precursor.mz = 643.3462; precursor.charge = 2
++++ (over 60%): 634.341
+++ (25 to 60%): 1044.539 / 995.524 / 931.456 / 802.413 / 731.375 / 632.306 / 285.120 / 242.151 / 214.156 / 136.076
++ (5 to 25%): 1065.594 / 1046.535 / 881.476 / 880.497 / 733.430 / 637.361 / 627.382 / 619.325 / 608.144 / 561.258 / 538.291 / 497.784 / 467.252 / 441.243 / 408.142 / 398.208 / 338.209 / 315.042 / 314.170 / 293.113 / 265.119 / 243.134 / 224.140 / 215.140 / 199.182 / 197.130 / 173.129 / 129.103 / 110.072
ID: QILEAVAYLHE, 99%
Modified residues: none
Elemental formula: C59H92N14O18
Precursor error: +5.0 ppm
Bonds covered: 7 of 10
Protein's organism: Homo sapiens
Observed mass: 1284.678 Da
Order taken from the database: Q1-I2, A7-Y8, H10-E11
Labelled peaks: H immonium (110.072), Y immonium (136.076), a(2) (214.156), internal LE-CO (215.140), b(2)-H2O (224.140), b(2) (242.151), internal LE (243.134), y(2) (285.120), internal LEA (314.170), b(3)-NH3 (338.209), y(3) (398.208), b(4)-NH3 (467.252), b(5)-NH3 (538.291), y(5) (632.306), p-H2O++ (634.341), b(6)-NH3 (637.361), y(6) (731.375), y(7) (802.413), y(8) (931.456), y(9) (1044.539)

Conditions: Source organism: Homo sapiens. How were the ions fragmented? By HCD.